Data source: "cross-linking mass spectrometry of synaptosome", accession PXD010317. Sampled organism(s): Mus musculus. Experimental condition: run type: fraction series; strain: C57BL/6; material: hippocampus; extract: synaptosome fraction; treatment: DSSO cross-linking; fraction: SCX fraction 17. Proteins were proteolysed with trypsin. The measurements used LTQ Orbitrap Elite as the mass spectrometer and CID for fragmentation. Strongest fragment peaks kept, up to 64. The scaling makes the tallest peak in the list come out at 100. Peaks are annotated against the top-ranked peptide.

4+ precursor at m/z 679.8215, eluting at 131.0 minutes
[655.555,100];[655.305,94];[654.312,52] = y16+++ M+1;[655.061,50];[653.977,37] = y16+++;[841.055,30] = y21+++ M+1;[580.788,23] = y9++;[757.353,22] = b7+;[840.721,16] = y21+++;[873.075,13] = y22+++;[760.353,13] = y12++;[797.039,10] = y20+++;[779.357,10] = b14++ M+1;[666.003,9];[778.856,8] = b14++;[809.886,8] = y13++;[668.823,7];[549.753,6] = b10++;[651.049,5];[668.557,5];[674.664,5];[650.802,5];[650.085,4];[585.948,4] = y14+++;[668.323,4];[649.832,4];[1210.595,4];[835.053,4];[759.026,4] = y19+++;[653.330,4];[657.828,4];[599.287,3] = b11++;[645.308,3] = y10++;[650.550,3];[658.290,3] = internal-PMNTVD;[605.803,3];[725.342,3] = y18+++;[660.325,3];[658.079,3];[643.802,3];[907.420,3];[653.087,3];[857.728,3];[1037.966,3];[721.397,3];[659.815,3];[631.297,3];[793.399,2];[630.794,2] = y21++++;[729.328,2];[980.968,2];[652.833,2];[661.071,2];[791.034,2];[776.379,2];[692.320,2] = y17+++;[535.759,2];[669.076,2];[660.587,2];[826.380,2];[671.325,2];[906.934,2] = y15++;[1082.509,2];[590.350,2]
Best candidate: VPMNTVDFGHVTEEWRDLQS[+27.9949]AEK - favoured, 80%; alternatively anything else - outside chance, 20%